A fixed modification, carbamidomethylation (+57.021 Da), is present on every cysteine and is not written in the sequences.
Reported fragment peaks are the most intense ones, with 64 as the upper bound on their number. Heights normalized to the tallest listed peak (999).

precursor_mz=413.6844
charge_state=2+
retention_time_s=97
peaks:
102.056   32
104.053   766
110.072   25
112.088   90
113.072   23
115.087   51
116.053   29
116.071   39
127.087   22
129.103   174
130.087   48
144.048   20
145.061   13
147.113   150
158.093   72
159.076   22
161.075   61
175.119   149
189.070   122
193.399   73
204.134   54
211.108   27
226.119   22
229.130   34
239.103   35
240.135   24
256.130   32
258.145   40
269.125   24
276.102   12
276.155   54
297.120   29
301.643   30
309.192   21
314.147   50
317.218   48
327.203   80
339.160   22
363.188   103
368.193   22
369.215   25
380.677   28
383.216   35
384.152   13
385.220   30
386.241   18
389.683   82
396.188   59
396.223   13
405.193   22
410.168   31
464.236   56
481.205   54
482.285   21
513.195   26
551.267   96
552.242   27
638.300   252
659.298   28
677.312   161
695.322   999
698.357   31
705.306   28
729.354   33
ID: MGSSTSEK
Certainty: high, 99%
Modifications: none
Formula: C31H55N9O15S
Calculated mass: 825.3538 Da
Precursor mass error: +0.5 ppm
Matched intensity: 64%
Protein: Complement component C6 (C6, P13671)
Position in protein: 900-907
Protein's organism: Homo sapiens
Identified fragments:
mz,ion
695.322,y7
104.053,imm M
638.300,y6
129.103,y1-18
677.312,y7-18
147.113,y1
189.070,b2
363.188,y3
551.267,y5
161.075,a2
464.236,y4
276.155,y2
130.087,y1-17
258.145,y2-18
102.056,imm E
339.160,y7-18^2
145.061,int(GS)
276.102,b3

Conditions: Species of origin: Homo sapiens. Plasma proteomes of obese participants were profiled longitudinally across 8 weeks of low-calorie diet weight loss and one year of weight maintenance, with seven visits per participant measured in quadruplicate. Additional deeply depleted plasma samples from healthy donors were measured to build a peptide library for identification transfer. Sample details: material: blood plasma; clinical group: obesity; extract: undepleted plasma digest. The peptides result from digestion with trypsin. These are HCD spectra.